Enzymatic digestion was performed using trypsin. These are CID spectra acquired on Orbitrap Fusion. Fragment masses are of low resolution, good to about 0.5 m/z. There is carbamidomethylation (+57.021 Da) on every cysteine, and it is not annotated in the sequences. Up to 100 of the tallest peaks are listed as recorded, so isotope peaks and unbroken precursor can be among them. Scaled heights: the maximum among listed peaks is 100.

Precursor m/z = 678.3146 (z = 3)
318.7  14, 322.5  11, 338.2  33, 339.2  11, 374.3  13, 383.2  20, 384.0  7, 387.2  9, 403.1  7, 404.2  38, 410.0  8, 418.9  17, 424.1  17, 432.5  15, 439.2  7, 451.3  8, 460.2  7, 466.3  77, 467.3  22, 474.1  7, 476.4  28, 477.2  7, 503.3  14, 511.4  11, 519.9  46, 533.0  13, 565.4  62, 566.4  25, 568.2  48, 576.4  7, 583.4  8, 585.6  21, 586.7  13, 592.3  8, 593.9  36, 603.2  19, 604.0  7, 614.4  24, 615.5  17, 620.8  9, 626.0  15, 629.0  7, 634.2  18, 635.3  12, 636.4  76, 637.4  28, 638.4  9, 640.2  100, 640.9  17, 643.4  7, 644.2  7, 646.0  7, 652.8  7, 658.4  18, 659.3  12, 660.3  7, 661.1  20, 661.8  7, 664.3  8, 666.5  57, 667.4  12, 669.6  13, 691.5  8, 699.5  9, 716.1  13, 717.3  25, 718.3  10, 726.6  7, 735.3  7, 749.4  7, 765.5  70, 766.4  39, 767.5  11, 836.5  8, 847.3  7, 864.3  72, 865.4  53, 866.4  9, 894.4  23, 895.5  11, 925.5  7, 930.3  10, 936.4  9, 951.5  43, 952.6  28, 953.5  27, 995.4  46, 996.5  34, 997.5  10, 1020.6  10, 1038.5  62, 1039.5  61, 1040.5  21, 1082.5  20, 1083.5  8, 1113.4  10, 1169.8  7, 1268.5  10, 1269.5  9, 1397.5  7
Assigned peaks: 338.2: y2; 466.3: y3; 565.4: y4; 636.4: y5; 318.7: y5^2; 765.5: y6; 383.2: y6^2; 894.4: y7; 951.5: y8; 476.4: y8^2; 1038.5: y9; 519.9: y9^2; 585.6: y10^2; 716.1: y12^2; 568.2: y14^3; 640.2: y16^3; 603.2: b5; 717.3: b6; 864.3: b7; 995.4: b8; 1082.5: b9; 1268.5: b11; 1397.5: b12; 699.5: b12^2; 735.3: b13^2; 576.4: y10-18^2; 847.3: b7-17; 533.0: b9-18^2; 626.0: b11-18^2; 460.2: a4; 836.5: a7; 467.3: y3 13C; 566.4: y4 13C; 637.4: y5 13C; 718.3: b6 13C; 766.4: y6 13C; 895.5: y7 13C; 952.6: y8 13C; 996.5: b8 13C; 1083.5: b9 13C; 1269.5: b11 13C
Best candidate: DTDRDNFMSGEEAVKYR
Assignment confidence: very strong
Modifications: none | Precursor mass error: +12.9 ppm | Share of listed intensity explained: 59% | Cleavages seen: 13 of 16 | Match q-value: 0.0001 | Order not fixed by the main ion series: T2-D3, R4-D5, Y16-R17